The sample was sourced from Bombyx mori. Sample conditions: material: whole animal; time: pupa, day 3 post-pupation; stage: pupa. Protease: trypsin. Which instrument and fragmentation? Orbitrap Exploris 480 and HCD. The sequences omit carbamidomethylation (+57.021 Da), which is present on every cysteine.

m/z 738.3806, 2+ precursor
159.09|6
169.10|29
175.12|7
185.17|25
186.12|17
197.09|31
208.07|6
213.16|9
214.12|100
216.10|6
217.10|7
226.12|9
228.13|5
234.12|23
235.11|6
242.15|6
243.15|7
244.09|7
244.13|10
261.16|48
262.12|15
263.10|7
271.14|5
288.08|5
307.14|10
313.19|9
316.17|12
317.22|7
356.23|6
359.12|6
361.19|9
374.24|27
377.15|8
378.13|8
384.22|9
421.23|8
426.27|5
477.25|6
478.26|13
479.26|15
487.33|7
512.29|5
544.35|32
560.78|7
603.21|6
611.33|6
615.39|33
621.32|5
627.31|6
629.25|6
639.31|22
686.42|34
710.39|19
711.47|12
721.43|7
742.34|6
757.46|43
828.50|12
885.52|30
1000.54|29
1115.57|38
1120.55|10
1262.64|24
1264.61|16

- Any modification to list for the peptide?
  Nope.

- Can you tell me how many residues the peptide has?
  Length: 15 residues.

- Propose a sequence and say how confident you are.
  VDFDNGAAAAGLINK
ID confidence: 0.98

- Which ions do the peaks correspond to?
  b2-H2O+ 197.09; AAA internal 214.12; AGL internal 242.15; y2-H2O+ 243.15; y2-NH3+ 244.13; y2+ 261.16; GAAA internal 271.14; AAGL internal 313.19; y3+ 374.24; FDN internal 377.15; DFD internal 378.13; y4+ 487.33; y5+ 544.35; y6+ 615.39; y7+ 686.42; y8+ 757.46; y9+ 828.50; y10+ 885.52

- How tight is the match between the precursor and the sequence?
  The deviation from the calculated m/z of 738.3781 is +3.4 ppm.

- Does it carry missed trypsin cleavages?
  Missed cleavages: none.

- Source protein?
  Serpin-2 (692573, Q9NGS0), residues 118 to 132.